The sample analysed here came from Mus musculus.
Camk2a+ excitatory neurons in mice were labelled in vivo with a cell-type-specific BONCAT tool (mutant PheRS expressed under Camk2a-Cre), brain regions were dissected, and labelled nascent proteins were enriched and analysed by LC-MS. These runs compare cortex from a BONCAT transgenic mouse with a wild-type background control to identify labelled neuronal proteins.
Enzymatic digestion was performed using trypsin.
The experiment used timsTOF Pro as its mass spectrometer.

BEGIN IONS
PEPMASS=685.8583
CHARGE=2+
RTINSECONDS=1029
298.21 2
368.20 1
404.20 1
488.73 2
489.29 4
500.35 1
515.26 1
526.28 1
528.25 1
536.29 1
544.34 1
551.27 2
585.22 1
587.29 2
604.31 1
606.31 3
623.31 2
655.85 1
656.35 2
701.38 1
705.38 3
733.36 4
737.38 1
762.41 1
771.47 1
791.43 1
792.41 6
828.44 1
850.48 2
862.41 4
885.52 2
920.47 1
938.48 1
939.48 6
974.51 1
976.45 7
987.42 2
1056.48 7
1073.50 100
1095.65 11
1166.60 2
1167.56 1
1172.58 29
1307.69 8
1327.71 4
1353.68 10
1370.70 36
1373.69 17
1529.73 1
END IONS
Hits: {"VVVPNEEDWKR": 0.99}
Formula: C61H95N17O19
Calculated monoisotopic mass: 1369.6990 Da
Explained intensity: 66%
Cleavages seen: 7 of 10
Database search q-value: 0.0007
Organism: Mus musculus
Precursor neutral mass: 1369.702 Da
Peptide ends: one end was not made by the enzyme
Annotated peaks: 489.29: y3; 604.31: y4; 733.36: y5; 862.41: y6; 976.45: y7; 488.73: y7++; 1073.50: y8; 1172.58: y9; 298.21: b3; 587.29: y4-NH3; 1056.48: y8-NH3; 528.25: y8-H2O++; 1370.70: precursor; 585.22: int. PNEED